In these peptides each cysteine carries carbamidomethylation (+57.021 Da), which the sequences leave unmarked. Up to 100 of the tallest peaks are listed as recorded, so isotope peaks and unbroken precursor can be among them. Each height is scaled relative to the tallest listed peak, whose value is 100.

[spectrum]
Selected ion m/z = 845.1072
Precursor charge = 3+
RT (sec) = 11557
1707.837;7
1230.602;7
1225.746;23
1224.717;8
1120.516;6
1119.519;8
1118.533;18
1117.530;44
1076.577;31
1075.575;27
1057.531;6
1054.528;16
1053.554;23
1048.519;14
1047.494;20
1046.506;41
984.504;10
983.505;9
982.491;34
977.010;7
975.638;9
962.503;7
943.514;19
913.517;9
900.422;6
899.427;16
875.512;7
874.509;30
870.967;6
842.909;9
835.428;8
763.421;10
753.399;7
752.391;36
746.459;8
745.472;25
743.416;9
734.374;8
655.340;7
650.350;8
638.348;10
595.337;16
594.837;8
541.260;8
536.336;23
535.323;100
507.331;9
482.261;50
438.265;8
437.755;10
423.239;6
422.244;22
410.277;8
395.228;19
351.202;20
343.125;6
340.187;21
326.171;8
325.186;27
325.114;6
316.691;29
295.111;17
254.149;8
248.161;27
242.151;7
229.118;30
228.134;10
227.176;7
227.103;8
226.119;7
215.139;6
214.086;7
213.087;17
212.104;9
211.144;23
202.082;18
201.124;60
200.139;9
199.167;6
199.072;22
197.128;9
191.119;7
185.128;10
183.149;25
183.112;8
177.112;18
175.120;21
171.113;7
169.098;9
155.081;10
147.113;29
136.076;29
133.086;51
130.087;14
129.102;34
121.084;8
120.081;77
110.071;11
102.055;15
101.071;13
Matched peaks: y1 (147.113), y2 (248.161), y3 (395.228), y4 (482.261), y6 (638.348), y7 (752.391), y8 (899.427), y9 (1046.506), y10 (1117.530), y11 (1230.602), b2 (229.118), b3 (326.171), b7 (650.350), y1-H2O (129.102), y1-NH3 (130.087), y7-H2O (734.374), y8-CH4SO (835.428), y9-CH4SO (982.491), a2 (201.124), int. GVA (228.134), int. PGV (254.149), int. PGVA (325.186), int. PLE (340.187), int. PPGV (351.202), int. PPGVAL (535.323), int. PLESN (541.260), Imm-E (102.055), Imm-F (120.081), Imm-F isotope (121.084), y7 isotope (753.399), y10 isotope (1118.533)
Possible identities:
1) DLPPGVALPLESNLAFM(ox)NGVSFTK - 99%
Modifications: oxidation on M17
Chemical formula: C115H181N27O35S
Precursor mass error: +2.5 ppm
Explained intensity: 47%
Cleavages seen: 13 of 23
Protein match: Iron-sulfur cluster assembly factor IBA57, mitochondrial (IBA57, Q5T440)
Residues: 234-257
Taxon: Homo sapiens
Residues whose order the peaks leave open: D1-L2, P4-A7, L8-N13, G19-V20

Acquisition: The sample was sourced from Homo sapiens. Recorded for this sample: material: breast tumour tissue (FFPE) spiked with super-SILAC mix. Proteolytic enzyme: trypsin. The method of fragmentation was HCD.